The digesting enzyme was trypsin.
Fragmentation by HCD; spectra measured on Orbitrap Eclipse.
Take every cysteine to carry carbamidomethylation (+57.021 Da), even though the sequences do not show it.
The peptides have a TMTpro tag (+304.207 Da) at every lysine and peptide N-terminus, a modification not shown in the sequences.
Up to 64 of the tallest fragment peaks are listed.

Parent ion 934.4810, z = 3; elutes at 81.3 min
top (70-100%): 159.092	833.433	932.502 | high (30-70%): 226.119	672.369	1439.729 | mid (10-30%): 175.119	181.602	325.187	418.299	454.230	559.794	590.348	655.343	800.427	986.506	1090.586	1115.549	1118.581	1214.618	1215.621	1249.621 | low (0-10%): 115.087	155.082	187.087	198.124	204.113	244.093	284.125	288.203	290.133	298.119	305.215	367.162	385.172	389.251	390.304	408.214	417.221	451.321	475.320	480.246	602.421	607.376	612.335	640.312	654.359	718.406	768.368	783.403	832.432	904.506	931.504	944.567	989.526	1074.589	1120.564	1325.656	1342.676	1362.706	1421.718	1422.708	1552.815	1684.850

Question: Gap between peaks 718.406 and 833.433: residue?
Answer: Observed 115.027, residue mass 115.027, matched to aspartate (D).

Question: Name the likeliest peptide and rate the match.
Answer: LGDQDVWMLPQVEWQPGETLR
Confidence in the match: 99%

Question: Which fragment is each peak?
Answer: 155.082 [internal PG]; 159.092 [immonium W]; 175.119 [y1]; 198.124 [internal PQ-CO]; 226.119 [internal PQ]; 244.093 [internal DQ]; 284.125 [internal PGE]; 288.203 [y2]; 305.215 [cleaved tag]; 325.187 [internal PQV]; 385.172 [internal PGET]; 389.251 [y3]; 390.304 [a1]; 418.299 [b1]; 454.230 [internal PQVE]; 475.320 [b2]; 590.348 [b3]; 640.312 [internal PQVEW]; 654.359 [y6-H2O]; 655.343 [y6-NH3]; 672.369 [y6]; 718.406 [b4]; 768.368 [internal PQVEWQ]; 783.403 [y7-NH3]; 800.427 [y7]; 833.433 [b5]; 904.506 [a6]; 932.502 [b6]; 986.506 [y8]; 1090.586 [a7]; 1115.549 [y9]; 1118.581 [b7]; 1214.618 [y10]; 1215.621 [y10 M+1]; 1249.621 [b8]; 1325.656 [y11-NH3]; 1342.676 [y11]; 1362.706 [b9]; 1421.718 [y12-H2O]; 1422.708 [y12-NH3]; 1439.729 [y12]; 1552.815 [y13]

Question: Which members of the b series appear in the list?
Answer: b1, b2, b3, b4, b5, b6, b7, b8 and b9.

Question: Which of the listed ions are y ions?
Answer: y1, y2, y3, y6, y7, y8, y9, y10, y11, y12 and y13.

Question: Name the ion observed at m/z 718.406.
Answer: You are looking at b4 at m/z 718.406, which corresponds to the first 4 residues (LGDQ), charge 1+.

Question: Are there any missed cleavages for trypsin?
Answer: None were missed.